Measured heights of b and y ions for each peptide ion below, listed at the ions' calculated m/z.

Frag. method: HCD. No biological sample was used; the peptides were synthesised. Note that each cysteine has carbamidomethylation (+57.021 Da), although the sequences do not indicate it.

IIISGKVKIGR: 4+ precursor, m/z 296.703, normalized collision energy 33
[175.119,230] (y1)
[227.175,60] (b2)
[232.140,310] (y2)
[237.163,20] (y4(2+))
[286.698,20] (y5(2+))
[345.224,509] (y3)
[350.745,210] (y6(2+))
[379.256,290] (y7(2+))
[422.772,819] (y8(2+))
[473.319,999] (y4)
[479.314,100] (y9(2+))
[572.388,839] (y5)
[700.483,50] (y6)
[757.504,90] (y7)
[844.536,100] (y8)

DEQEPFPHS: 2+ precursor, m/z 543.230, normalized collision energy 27
[106.050,40] (y1)
[243.109,70] (y2)
[245.077,380] (b2)
[292.645,150] (y5(2+))
[340.162,619] (y3)
[373.135,340] (b3)
[421.196,120] (y7(2+))
[487.230,80] (y4)
[490.709,10] (b8(2+))
[502.178,240] (b4)
[584.283,999] (y5)
[713.325,130] (y6)
[841.384,130] (y7)
[980.411,30] (b8)

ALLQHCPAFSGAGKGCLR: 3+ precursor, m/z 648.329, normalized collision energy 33
[175.119,666] (y1)
[185.128,555] (b2)
[298.213,111] (b3)
[317.179,111] (y5(2+))
[345.689,166] (y6(2+))
[362.184,111] (b6(2+))
[381.208,222] (y7(2+))
[409.719,278] (y8(2+))
[448.234,111] (y3)
[453.235,333] (y9(2+))
[505.255,777] (y4)
[526.769,222] (y10(2+))
[562.287,111] (y11(2+))
[610.814,666] (y12(2+))
[633.350,278] (y5)
[690.372,943] (y6)
[690.829,721] (y13(2+))
[723.361,389] (b6)
[759.359,666] (y14(2+))
[761.409,278] (y7)
[818.430,777] (y8)
[823.388,55] (y15(2+))
[879.930,166] (y16(2+))
[891.451,389] (b8)
[905.462,999] (y9)
[1038.519,166] (b9)
[1052.531,500] (y10)
[1123.568,111] (y11)
[1220.620,833] (y12)
[1380.651,111] (y13)

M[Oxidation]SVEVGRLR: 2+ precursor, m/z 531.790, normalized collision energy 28
[175.119,999] (y1)
[235.075,250] (b2)
[288.203,130] (y2)
[300.701,350] (y5(2+))
[334.143,190] (b3)
[365.222,120] (y6(2+))
[414.756,170] (y7(2+))
[458.272,180] (y8(2+))
[463.186,220] (b4)
[501.326,160] (y4)
[600.394,300] (y5)
[729.437,260] (y6)
[775.377,70] (b7)
[828.505,170] (y7)
[888.461,270] (b8)

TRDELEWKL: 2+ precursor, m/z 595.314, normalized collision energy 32
[132.102,20] (y1)
[258.156,20] (b2)
[260.197,190] (y2)
[373.183,30] (b3)
[446.276,50] (y3)
[502.226,90] (b4)
[615.310,130] (b5)
[744.352,999] (b6)
[930.432,619] (b7)
[1058.526,40] (b8)

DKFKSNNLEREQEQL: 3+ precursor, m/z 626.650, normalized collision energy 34
[132.102,749] (y1)
[244.129,559] (b2)
[260.160,120] (y2)
[391.198,430] (b3)
[519.293,130] (b4)
[606.325,100] (b5)
[616.823,120] (b10(2+))
[681.344,350] (b11(2+))
[720.367,100] (b6)
[744.376,190] (y12(2+))
[745.373,619] (b12(2+))
[802.405,230] (y6)
[809.895,999] (b13(2+))
[834.410,200] (b7)
[873.924,340] (b14(2+))
[931.448,220] (y7)
[1044.532,90] (y8)

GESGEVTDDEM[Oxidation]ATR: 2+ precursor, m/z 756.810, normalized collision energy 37
[175.119,259] (y1)
[187.071,980] (b2)
[274.103,925] (b3)
[276.167,111] (y2)
[331.125,92] (b4)
[347.204,204] (y3)
[460.167,130] (b5)
[494.239,111] (y4)
[623.282,259] (y5)
[738.309,259] (y6)
[853.336,370] (y7)
[954.383,999] (y8)
[1053.452,351] (y9)
[1182.494,74] (y10)
[1239.516,74] (y11)
[1326.548,37] (y12)